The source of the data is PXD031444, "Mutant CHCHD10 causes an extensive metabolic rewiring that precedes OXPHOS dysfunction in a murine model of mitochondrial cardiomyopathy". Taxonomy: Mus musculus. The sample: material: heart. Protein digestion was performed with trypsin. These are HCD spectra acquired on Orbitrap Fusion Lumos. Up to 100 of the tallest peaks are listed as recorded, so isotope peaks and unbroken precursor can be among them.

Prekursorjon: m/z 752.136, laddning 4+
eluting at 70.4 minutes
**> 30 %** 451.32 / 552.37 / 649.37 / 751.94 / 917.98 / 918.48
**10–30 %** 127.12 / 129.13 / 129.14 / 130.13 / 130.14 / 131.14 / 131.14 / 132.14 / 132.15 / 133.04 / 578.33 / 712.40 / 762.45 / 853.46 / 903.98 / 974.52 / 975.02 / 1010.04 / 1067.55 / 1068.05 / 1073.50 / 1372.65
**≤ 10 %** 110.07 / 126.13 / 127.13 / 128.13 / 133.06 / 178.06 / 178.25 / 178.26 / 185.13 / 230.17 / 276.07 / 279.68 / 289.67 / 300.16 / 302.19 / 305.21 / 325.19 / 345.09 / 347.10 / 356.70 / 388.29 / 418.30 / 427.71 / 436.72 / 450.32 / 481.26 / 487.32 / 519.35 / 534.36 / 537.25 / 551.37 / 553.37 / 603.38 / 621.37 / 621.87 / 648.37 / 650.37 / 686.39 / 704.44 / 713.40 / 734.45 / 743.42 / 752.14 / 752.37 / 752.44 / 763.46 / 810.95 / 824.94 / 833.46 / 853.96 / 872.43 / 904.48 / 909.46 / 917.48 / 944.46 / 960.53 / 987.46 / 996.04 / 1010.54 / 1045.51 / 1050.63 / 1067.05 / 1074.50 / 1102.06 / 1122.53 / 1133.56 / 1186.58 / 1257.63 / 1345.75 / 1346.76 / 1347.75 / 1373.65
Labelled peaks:
ion	m/z
reporter ion	126.13
reporter ion	127.12
reporter ion	127.13
reporter ion	128.13
reporter ion	129.13
reporter ion	129.14
reporter ion	130.13
reporter ion	130.14
reporter ion	131.14
reporter ion	131.14
reporter ion	132.14
reporter ion	132.15
Imm-C(cam)	133.04
int AI	185.13
int DC[Carbamidomethyl]	276.07
int GEL	300.16
cleaved tag	305.21
int IPN	325.19
int ADC[Carbamidomethyl]	347.10
y3++	356.70
b1	418.30
y4-H2O++	427.71
y4++	436.72
y1	451.32
y2-H2O	534.36
y2	552.37
y2 isotope	553.37
b2	578.33
a3	621.37
b3	649.37
b3 isotope	650.37
b9++	686.39
y3	712.40
y3 isotope	713.40
a4	734.45
b10++	743.42
b4	762.45
b11++	824.94
b12++	853.46
b12++ isotope	853.96
y4	872.43
b13-NH3++	909.46
b13++	917.98
b13++ isotope	918.48
b14++	974.52
b14++ isotope	975.02
y5	987.46
b15++	1010.04
b15++ isotope	1010.54
b16++	1067.55
b16++ isotope	1068.05
y16++	1122.53
Best match: [TMTpro]-LC[Carbamidomethyl]AIPNLRENYGELADC[Carbamidomethyl]C[Carbamidomethyl]TK[TMTpro] (99%)
Modifications: a TMTpro tag on the N-terminus, carbamidomethylation on C2, carbamidomethylation on C17, carbamidomethylation on C18 and a TMTpro tag on K20
Chemical formula: C115[13C]14H211N31[15N]4O40S3
Theoretical neutral mass: 3004.5066 Da
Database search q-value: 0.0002
Species: Mus musculus